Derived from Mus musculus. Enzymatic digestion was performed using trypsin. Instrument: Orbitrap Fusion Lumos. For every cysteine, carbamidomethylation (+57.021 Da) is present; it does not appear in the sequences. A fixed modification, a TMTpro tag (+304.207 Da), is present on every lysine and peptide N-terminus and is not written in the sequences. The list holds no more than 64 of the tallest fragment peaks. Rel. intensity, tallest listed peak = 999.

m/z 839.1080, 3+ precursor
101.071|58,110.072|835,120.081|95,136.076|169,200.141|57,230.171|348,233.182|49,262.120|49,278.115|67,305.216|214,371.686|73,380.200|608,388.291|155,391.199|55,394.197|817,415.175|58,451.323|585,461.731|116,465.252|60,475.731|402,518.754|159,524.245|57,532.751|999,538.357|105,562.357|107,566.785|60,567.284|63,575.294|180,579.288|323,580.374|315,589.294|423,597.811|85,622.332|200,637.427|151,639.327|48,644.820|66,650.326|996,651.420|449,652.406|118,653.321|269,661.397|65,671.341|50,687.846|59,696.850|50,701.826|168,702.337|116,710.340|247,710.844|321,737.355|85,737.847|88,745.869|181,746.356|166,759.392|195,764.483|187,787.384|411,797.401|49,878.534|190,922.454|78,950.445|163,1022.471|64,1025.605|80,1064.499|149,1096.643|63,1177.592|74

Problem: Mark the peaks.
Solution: 451.323 -> y(1) +K, 580.374 -> y(2) +E, 764.483 -> y(4) +LA, 878.534 -> y(5) +N, 1025.605 -> y(6) +F, 1096.643 -> y(7) +A, 465.252 -> b(1) +C, 579.288 -> b(2) +N, 650.326 -> b(3) +A, 787.384 -> b(4) +H, 394.197 -> b(4)++, 950.445 -> b(5) +Y, 475.731 -> b(5)++, 1064.499 -> b(6) +N, 532.751 -> b(6)++, 1177.592 -> b(7) +L, 589.294 -> b(7)++, 653.321 -> b(8)++ +Q, 710.340 -> b(9)++ +N, 745.869 -> b(10)++ +A, 562.357 -> y(2)-H2O, 524.245 -> b(6)-NH3++, 644.820 -> b(8)-NH3++, 701.826 -> b(9)-NH3++, 737.355 -> b(10)-NH3++, 622.332 -> a(3), 759.392 -> a(4), 922.454 -> a(5), 262.120 -> internal-FN, 278.115 -> internal-YN, 391.199 -> internal-YNL, 415.175 -> internal-HYN, 101.071 -> imm(Q), 110.072 -> imm(H), 120.081 -> imm(F), 136.076 -> imm(Y), 305.216 -> tag ion, 710.844 -> b(9)++ M+1

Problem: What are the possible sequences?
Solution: CNAHYNLQNAFNLAEK
Confidence: very high

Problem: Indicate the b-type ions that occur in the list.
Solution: b1, b2, b3, b4, b5, b6, b7, b8, b9 and b10.

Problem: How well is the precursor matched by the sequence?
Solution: Computed m/z 839.1051, giving +3.5 ppm error.